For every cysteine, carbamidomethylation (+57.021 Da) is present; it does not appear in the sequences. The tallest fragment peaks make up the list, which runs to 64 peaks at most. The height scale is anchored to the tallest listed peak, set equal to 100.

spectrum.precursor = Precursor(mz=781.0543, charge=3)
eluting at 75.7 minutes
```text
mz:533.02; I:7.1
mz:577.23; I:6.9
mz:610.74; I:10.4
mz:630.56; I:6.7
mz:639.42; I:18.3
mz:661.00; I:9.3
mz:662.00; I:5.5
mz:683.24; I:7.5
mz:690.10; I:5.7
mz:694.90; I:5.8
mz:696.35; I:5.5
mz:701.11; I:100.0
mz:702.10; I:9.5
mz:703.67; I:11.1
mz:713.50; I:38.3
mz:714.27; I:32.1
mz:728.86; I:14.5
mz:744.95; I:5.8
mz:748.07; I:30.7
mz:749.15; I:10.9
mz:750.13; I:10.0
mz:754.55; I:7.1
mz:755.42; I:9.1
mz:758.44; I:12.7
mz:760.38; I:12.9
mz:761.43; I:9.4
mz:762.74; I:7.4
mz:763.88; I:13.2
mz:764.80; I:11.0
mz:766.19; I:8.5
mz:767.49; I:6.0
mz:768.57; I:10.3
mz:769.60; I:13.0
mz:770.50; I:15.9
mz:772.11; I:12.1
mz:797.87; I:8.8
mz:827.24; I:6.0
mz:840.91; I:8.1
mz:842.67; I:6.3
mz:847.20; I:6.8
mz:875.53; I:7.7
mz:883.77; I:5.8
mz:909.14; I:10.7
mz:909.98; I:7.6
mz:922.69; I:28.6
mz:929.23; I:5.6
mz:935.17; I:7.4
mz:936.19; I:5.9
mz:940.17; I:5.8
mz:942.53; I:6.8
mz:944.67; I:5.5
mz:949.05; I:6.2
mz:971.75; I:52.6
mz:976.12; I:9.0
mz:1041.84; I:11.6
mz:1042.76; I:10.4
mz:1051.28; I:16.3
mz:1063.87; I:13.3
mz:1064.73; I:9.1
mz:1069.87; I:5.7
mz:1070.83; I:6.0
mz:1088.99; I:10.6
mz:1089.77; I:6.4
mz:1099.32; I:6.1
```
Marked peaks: 610.74 = y11^2+ | 639.42 = y12^2+ | 760.38 = y14^2+ | 875.53 = y16^2+ | 1063.87 = y19^2+ | 748.07 = b13^2+ | 797.87 = b14^2+ | 840.91 = b15^2+ | 1041.84 = b19^2+
Proposed sequence: LTYTLDDIEGPFEVSQDGTIK
Estimated probability: 0.99
PTMs: none; Calculated mass: 2340.1373 Da; Error: +1.6 ppm; Explained intensity: 15%; Cleavages seen: 9 of 20; Order not fixed by the main ion series: L1-T2, Y3-L5, I8-E9, P11-E13, Q16-T19, I20-K21

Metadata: The digesting enzyme was trypsin. Fragmentation by CID. MS2 resolution: low (0.5 m/z tolerance).